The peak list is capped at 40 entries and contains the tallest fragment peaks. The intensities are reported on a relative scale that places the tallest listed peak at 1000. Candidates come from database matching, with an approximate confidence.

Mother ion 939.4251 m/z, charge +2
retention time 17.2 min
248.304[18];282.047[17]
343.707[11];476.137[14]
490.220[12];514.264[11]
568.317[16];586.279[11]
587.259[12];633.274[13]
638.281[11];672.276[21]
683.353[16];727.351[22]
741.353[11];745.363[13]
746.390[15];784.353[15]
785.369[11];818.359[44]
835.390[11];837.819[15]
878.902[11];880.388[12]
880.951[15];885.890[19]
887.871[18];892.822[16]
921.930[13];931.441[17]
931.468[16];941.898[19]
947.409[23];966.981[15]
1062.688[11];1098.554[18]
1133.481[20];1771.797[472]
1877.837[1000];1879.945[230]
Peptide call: [Carbamyl]-VKDMDLWEQQEEER
Match confidence: very low
Peak annotations: 727.351 [b6-H2O], 745.363 [b6], 818.359 [y6], 931.441 [b7], 947.409 [y7], 1133.481 [y8], 1877.837 [p]

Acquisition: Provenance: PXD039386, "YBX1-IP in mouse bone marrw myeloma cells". The sample was taken from Mus musculus. Cell lysis, YBX1 immunoprecipitation, SDS-PAGE, in-gel reduction (DTT), alkylation (iodoacetamide) and trypsin digestion, peptide extraction with acetonitrile/formic acid; LC-MS/MS on Q Exactive HF. The sample: material: bone marrow myeloma cells; treatment: immunoprecipitation with anti-YBX1 antibody; extract: YBX1 immunoprecipitate, in-gel trypsin digest. Peptides were produced with trypsin as the protease. Run on Q Exactive HF, fragmented with CID.